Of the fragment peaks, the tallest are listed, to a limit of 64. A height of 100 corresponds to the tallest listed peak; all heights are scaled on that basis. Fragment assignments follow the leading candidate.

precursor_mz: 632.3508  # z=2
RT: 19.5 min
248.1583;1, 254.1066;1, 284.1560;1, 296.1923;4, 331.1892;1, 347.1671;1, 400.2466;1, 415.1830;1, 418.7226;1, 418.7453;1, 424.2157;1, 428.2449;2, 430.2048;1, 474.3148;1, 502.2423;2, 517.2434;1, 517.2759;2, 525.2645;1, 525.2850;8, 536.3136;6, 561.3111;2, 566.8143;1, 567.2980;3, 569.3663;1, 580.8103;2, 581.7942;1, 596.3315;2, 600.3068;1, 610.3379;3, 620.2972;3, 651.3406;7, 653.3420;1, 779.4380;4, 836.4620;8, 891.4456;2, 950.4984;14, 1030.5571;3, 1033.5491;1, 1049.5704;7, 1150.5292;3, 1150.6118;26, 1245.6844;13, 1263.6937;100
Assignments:
536.3136 → y4+
651.3406 → y5+ +D
779.4380 → y6+ +K
836.4620 → y7+ +G
950.4984 → y8+ +N
1049.5704 → y9+ +V
525.2850 → y9++
1150.6118 → y10+ +T
428.2449 → b4+
891.4456 → b8+
566.8143 → y10-H2O++
567.2980 → y10-NH3++
296.1923 → b3-H2O+
596.3315 → b6-NH3+
1263.6937 → precursor+
Plausible peptides:
1) ITVNGKDYVVR (prob. 0.99)
PTMs: none; Molecular formula: C56H94N16O17; Mass error: -8.9 ppm; Bonds covered: 8 of 10; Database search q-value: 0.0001; Observed mass: 1262.687 Da; Order taken from the database: V9-R11

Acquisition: The proteins underwent trypsin digestion.